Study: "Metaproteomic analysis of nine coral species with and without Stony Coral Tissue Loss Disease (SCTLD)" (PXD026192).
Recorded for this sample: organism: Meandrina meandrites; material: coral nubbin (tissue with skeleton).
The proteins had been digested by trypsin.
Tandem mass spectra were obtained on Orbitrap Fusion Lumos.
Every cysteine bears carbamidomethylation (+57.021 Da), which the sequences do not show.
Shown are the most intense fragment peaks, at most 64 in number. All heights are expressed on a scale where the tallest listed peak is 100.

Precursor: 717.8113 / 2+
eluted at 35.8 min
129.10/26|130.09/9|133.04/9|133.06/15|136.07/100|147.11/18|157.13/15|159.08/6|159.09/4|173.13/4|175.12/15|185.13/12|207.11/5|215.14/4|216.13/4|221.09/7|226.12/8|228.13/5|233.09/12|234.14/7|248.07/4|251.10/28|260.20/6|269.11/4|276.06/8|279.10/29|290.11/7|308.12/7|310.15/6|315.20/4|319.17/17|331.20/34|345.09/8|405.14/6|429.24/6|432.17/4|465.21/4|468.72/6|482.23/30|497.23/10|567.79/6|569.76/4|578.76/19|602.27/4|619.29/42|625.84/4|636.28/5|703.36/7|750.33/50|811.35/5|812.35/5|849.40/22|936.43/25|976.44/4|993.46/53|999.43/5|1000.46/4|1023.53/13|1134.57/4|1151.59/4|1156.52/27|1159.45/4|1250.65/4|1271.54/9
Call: YDYGSVMHYGSR (prob. 0.99)
Modified residues: none
Matched intensity: 63%
Cleavages seen: 10 of 11
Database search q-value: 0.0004
Stretches of unproven order: G10-S11
Marked peaks: 175.12 y1+, 319.17 y3+, 482.23 y4+, 619.29 y5+, 750.33 y6+, 849.40 y7+, 936.43 y8+, 468.72 y8++, 993.46 y9+, 497.23 y9++, 1156.52 y10+, 578.76 y10++, 1271.54 y11+, 636.28 y11++, 279.10 b2+, 465.21 y4-NH3+, 602.27 y5-NH3+, 569.76 y10-H2O++, 251.10 a2+, 221.09 int(YG), 269.11 int(MH), 290.11 int(YGS-H2O), 308.12 int(YGS), 432.17 int(MHY), 136.07 Y immonium